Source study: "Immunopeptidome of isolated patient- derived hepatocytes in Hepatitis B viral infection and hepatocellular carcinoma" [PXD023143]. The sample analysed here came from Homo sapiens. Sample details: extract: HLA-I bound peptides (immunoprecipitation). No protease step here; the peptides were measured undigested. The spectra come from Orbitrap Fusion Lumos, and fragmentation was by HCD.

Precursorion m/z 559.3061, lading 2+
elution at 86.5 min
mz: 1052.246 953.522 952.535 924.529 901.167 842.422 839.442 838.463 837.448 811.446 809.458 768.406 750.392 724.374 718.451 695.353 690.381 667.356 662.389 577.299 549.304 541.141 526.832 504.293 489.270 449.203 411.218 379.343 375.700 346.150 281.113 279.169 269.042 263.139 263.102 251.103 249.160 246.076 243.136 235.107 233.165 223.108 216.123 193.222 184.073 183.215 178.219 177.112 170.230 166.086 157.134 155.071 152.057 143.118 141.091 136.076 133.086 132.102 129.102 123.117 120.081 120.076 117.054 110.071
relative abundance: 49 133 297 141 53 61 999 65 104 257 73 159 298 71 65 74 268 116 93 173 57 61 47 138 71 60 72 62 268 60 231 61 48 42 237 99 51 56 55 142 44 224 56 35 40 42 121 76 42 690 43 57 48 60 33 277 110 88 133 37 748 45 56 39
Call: RFSIYTALF (prob. 99%)
Modified residues: none | Calculated mass: 1116.5968 Da | Error: +0.8 ppm | Explained intensity: 49% | Protein: Adhesion G protein-coupled receptor F5 (ADGRF5, Q8IZF2) | Neutral mass: 1116.598 Da | Order not fixed by the main ion series: R1-I4
Explained peaks:
839.44  b7
120.08  imm. F
166.09  y1
750.39  b6-H2O
136.08  imm. Y
375.70  b6-H2O^2
811.45  a7
768.41  b6
235.11  internal FS
504.29  b4
667.36  b5
411.22  b7-H2O^2
279.17  y2